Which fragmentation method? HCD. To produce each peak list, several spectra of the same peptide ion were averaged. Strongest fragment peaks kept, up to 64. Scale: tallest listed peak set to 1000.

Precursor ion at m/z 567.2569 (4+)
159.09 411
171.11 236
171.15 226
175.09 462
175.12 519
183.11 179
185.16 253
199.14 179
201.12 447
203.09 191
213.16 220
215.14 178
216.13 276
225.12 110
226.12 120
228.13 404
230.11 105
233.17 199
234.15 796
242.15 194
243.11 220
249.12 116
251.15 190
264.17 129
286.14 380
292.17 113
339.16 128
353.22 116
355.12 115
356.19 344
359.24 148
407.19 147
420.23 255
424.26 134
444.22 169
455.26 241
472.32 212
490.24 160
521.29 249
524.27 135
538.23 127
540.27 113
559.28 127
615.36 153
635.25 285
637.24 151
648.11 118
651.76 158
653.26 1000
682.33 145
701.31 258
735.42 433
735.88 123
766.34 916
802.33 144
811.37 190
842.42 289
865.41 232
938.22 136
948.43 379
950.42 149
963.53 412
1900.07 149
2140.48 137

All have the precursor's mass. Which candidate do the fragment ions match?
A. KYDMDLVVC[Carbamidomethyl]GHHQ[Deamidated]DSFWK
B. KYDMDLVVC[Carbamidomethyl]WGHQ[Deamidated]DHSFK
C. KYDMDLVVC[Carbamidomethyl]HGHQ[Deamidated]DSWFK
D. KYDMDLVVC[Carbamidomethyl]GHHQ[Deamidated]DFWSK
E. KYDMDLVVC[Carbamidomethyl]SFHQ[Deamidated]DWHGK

D
Ion matches (b and y): 11 for A, 8 for B, 11 for C, 13 for D and 8 for E.

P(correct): 0.99
Fragment ions: y2 at 234.15 | y3 at 420.23 | y5 at 682.33 | y6 at 811.37 | y7 at 948.43 | y10^2+ at 651.76 | y11^2+ at 701.31 | b2 at 292.17 | b3 at 407.19 | b4 at 538.23 | b5 at 653.26 | b6 at 766.34 | b7 at 865.41 | y2-18 at 216.13 | b5-18 at 635.25 | a2 at 264.17 | internal-C[Carbamidomethyl]GH at 355.12 | immonium W at 159.09